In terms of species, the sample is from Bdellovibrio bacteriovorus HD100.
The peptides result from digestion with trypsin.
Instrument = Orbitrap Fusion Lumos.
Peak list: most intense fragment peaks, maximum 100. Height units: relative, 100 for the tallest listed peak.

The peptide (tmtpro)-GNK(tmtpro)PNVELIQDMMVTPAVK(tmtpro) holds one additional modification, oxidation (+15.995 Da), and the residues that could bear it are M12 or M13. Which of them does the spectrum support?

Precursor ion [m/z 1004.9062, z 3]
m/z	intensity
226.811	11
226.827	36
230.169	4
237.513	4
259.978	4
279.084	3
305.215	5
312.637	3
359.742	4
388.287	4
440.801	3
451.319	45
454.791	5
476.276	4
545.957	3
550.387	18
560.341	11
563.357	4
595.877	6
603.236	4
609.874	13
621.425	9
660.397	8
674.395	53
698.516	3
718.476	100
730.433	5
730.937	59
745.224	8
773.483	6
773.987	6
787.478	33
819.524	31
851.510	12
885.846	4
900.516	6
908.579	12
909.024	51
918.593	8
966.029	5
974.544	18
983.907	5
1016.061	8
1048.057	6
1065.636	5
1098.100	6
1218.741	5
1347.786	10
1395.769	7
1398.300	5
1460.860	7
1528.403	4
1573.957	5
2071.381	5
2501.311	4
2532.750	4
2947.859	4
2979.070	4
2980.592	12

Supporting ion data: b12^2+ at 974.544 and y7 at 1065.636. Fit: M13, not M12. The position is M13, as in (tmtpro)-GNK(tmtpro)PNVELIQDMM(ox)VTPAVK(tmtpro).

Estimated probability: 0.98
Annotation:
  718.476 y4
  730.937 b8^2+
  674.395 b7^2+
  909.024 b11^2+
  451.319 y1
  787.478 b9^2+
  819.524 y5
  974.544 b12^2+
  550.387 y2
  609.874 b6^2+
  908.579 b3
  851.510 b10^2+
  560.341 b5^2+
  1347.786 b7
  621.425 y3
  918.593 y6
  1460.860 b8
  1048.057 b13^2+
  900.516 b11-17^2+
  454.791 b3^2+
  1573.957 b9
  305.215 tag ion
  1065.636 y7
  1218.741 b6
  966.029 b12-17^2+
  359.742 y4^2+
  476.276 b2
  279.084 internal MM(ox)